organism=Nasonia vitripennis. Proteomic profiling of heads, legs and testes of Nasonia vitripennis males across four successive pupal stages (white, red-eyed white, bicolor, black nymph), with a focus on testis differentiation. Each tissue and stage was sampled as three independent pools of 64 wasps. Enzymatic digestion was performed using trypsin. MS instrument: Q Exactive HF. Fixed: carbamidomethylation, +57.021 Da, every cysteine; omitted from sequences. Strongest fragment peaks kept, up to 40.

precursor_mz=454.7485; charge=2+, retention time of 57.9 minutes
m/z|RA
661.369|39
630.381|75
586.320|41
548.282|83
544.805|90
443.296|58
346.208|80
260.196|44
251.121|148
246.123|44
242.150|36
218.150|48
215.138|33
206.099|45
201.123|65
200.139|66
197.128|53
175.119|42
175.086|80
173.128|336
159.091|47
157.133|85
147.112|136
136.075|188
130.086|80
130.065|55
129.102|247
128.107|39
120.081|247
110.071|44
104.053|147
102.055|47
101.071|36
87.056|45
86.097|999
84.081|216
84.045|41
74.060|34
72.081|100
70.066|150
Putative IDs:
#1 MFLQELK [95%]
Theoretical neutral mass: 907.4837 Da
Precursor mass error: -1.4 ppm
Intensity explained: 56%
Backbone bonds with an ion: 3 of 6
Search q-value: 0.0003
Precursor neutral mass: 907.482 Da
Order taken from the database: M1-F2, L3-E5
Assignments: 86.10 -> imm L/I | 120.08 -> imm F | 129.10 -> y1-H2O+ | 84.08 -> imm K-NH3 | 251.12 -> a2+ | 104.05 -> imm M | 147.11 -> y1+ | 130.09 -> y1-NH3+ | 630.38 -> y5+ | 102.06 -> imm E | 260.20 -> y2+ | 84.05 -> imm E-H2O | 242.15 -> int(LQ) | 101.07 -> imm Q